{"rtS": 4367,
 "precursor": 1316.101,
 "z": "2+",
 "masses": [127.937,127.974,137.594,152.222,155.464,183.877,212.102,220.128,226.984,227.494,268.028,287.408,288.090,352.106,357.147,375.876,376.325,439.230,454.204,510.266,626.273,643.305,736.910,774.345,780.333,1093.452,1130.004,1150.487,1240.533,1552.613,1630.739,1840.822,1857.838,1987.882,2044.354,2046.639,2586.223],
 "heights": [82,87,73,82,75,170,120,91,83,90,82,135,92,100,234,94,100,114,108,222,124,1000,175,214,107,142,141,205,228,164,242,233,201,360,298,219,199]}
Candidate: AQHDEAQQNAFYQVLNMPNLNAD [0.90]
Formula: C112H167N33O39S
Backbone bonds with an ion: 6 of 22
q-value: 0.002
Fragment annotation: {"y(6)": 643.305, "y(7)": 774.345, "b(7)": 780.333, "b(10)": 1093.452, "b(11)": 1240.533, "b(14)": 1630.739, "b(16)": 1857.838, "y(6)-NH3": 626.273, "b(16)-NH3": 1840.822, "int PNLN": 439.230, "int PNLNA": 510.266}

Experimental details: Organism(s): Homo sapiens. No enzymatic digestion preceded the measurement of these peptides.